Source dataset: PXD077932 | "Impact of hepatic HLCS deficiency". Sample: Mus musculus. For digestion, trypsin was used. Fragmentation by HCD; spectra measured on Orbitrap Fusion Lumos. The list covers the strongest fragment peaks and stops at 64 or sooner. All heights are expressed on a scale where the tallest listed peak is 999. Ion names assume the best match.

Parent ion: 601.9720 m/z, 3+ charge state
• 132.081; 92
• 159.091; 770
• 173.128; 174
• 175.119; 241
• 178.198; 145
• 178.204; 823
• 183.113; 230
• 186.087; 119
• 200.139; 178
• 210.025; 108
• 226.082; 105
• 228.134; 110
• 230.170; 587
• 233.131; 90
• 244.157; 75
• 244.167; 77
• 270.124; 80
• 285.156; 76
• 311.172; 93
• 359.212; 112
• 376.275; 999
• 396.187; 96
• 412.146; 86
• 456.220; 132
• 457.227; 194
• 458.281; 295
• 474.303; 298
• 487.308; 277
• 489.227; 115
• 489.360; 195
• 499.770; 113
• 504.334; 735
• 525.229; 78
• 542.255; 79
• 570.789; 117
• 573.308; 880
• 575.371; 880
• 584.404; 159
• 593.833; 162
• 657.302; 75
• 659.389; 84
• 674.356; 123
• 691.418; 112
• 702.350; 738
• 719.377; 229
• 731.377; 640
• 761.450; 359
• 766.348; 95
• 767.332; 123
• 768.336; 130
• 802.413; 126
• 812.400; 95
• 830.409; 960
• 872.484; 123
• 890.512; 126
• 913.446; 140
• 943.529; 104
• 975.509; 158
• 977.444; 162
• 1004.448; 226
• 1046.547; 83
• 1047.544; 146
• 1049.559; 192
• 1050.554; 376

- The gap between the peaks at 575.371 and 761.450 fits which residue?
  The difference is 186.079, which corresponds to tryptophan (W), residue mass 186.079.

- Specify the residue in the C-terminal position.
  The residue is lysine (K).

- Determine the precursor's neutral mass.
  With 1.00728 as the proton mass, (m/z − 1.00728) × 3 = 1802.894 Da.

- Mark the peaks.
  159.09 W immonium, 200.14 a2, 228.13 b2, 230.17 intact tag, 244.16 y2-NH3^2, 285.16 b3, 376.28 y1, 396.19 b4-NH3, 487.31 y2-NH3, 504.33 y2, 525.23 b5-NH3, 542.26 b5, 575.37 y3, 761.45 y4, 766.35 b7-H2O, 767.33 b7-NH3, 872.48 y5-NH3

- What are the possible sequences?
  QVGQENQMQWAQK(tmt)
Confidence: 99%
Other candidates: n/a

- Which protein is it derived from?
  Maleylacetoacetate isomerase (Gstz1, Q9WVL0), residues 121 to 133.